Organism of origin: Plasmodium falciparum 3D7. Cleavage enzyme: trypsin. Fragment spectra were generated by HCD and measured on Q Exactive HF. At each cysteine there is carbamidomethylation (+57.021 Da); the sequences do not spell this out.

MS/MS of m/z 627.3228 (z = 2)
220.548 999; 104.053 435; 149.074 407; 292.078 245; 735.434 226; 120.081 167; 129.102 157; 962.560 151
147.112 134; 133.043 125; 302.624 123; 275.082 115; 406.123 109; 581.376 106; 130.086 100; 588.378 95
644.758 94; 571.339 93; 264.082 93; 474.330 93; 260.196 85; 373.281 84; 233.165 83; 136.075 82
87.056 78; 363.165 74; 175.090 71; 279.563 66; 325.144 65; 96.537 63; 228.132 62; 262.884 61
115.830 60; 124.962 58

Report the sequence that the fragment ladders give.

The precursor at m/z 627.3228 with charge 2+ has a neutral mass of 1252.631 Da.

y ladder (C-terminus first), start = water + proton (19.018):
y1 147.112: +128.094 = K
y2 260.196: +113.084 = L/I
y3 373.281: +113.085 = L/I
y4 474.330: +101.049 = T
y5 588.378: +114.048 = N
y6 735.434: +147.056 = F
y8 962.560: +227.126 = possibly A + R, or L/I + N, or Q + V
Spacing between the final y ion and MH+: 291.08 = possibly C(+57.02) + M

Reading the b ions from the N-terminus, with a proton (1.007) as the start:
b2 292.078: +291.071 = possibly C(+57.02) + M
b3 406.123: +114.045 = N

b 406.123 plus y 735.434 differs from the neutral mass plus two protons by 113.09 = L/I

These singly charged ions give only part of the sequence: [291.071]NLFNTLLK. Each L may be isoleucine.

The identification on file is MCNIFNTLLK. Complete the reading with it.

The gap of 291.071 is MC(cam), calculated 291.071.
Its calculated mass is 1252.631 Da, and the precursor gives 1252.631.

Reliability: 99%
Peak labels: immonium N 87.056, immonium M 104.053, immonium F 120.081, y1-H2O 129.102, y1-NH3 130.086, immonium C(cam) 133.043, y1 147.112, internal NI 228.132, y2 260.196, a2 264.082, internal CN 275.082, b2 292.078, internal FNT 363.165, y3 373.281, b3 406.123, y4 474.330, y5-NH3 571.339, y5 588.378, y6 735.434, y8 962.560